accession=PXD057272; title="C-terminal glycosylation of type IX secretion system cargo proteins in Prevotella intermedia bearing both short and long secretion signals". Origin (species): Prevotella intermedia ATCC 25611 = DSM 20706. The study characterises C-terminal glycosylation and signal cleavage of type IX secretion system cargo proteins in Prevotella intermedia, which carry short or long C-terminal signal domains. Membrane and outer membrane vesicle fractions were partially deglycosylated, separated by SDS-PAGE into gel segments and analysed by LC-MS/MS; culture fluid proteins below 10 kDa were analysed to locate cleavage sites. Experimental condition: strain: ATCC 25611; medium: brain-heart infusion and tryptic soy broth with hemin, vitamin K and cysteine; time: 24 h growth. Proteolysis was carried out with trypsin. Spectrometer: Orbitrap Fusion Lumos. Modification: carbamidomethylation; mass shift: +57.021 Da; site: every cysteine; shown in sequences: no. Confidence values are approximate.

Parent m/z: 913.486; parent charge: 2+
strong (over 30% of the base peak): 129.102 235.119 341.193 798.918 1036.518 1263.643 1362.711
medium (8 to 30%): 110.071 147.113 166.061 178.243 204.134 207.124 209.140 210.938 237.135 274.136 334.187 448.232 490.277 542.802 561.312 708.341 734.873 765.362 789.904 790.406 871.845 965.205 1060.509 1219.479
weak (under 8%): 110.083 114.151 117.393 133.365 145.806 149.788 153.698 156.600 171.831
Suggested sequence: TKPHVNIGTIGH(+15.99)VDHGK
Confidence: 70%
Not ruled out: none in contention
Labelled peaks: 110.071 (immonium H), 129.102 (y1-H2O), 147.113 (y1), 204.134 (y2), 207.124 (internal PH-CO), 209.140 (internal HV-CO), 235.119 (internal PH), 237.135 (internal HV), 334.187 (internal PHV), 341.193 (y3), 448.232 (internal PHVN), 561.312 (internal PHVNI), 708.341 (y6), 734.873 (b14-NH3^2), 765.362 (y7), 789.904 (y15-H2O^2), 790.406 (y15-NH3^2), 798.918 (y15^2), 1036.518 (y10), 1263.643 (y12), 1362.711 (y13)